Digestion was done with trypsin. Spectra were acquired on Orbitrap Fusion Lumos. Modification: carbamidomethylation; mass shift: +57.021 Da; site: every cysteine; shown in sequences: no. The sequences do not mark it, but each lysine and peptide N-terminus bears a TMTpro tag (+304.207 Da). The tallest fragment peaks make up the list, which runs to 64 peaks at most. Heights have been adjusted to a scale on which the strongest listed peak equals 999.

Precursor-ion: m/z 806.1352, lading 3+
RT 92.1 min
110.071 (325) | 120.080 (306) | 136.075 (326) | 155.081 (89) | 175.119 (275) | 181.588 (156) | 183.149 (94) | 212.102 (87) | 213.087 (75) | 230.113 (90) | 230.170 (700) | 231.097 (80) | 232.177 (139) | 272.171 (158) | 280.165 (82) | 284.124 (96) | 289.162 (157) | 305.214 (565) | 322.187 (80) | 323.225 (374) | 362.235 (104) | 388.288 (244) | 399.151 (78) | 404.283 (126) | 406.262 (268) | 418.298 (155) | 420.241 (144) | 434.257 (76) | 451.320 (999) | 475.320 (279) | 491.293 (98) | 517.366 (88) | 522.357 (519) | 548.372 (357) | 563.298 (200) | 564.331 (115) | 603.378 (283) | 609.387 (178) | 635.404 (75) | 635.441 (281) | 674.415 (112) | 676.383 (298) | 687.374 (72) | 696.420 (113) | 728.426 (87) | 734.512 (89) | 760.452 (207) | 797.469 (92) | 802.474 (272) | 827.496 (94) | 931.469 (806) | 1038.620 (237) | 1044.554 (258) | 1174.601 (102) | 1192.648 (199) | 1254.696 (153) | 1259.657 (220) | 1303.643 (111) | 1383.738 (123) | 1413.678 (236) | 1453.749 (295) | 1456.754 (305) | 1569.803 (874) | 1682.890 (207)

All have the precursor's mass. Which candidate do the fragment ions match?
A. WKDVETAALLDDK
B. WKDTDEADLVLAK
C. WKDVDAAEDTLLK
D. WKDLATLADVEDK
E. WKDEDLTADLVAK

B, i.e. WKDTDEADLVLAK. b and y ions matched to peaks: 3 for A, 10 for B, 3 for C, 3 for D and 6 for E.

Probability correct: 99%
Matched peaks: {"451.320": "y1 +K", "522.357": "y2 +A", "635.441": "y3 +L", "734.512": "y4 +V", "491.293": "b1 +W", "1038.620": "b3 +KD", "1254.696": "b5 +TD", "1383.738": "b6 +E", "1569.803": "b8 +AD", "1682.890": "b9 +L", "305.214": "intact tag"}